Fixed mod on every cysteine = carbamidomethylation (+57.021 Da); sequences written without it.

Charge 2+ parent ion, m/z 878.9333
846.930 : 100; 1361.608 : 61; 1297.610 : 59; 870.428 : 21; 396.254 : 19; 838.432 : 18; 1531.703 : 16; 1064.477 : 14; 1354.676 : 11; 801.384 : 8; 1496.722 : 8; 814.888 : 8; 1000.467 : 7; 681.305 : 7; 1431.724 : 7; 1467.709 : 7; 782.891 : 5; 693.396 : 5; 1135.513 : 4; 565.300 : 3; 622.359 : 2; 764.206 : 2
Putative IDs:
* KPGLPEAPTNM(+15.99)LDDSR - probable, 90%
Modified residues: oxidation on M11
Calculated monoisotopic mass: 1755.8461 Da
Error: +3.4 ppm
Intensity explained: 81%
Bond coverage: 5 of 15
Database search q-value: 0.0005
Residues whose order the peaks leave open: G3-L4, P5-E6, P8-R16
What each peak is: int PGLPEA = 565.300, b6 = 622.359, y12++ = 681.305, b7 = 693.396, y15-CH4SO++ = 782.891, y15++ = 814.888, parent-CH4SO++ = 846.930, parent-NH3++ = 870.428, y9 = 1064.477, y10 = 1135.513, y12-CH4SO = 1297.610, y12 = 1361.608, b14-CH4SO = 1431.724, y14-CH4SO = 1467.709, y14 = 1531.703

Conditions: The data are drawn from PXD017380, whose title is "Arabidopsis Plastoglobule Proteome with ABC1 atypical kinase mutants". The sample analysed here came from Arabidopsis thaliana. The sample: strain: Col-0; time: 2.5 weeks growth; medium: soil, 16 hour photoperiod. Protease used: trypsin. The instrument used was Q Exactive.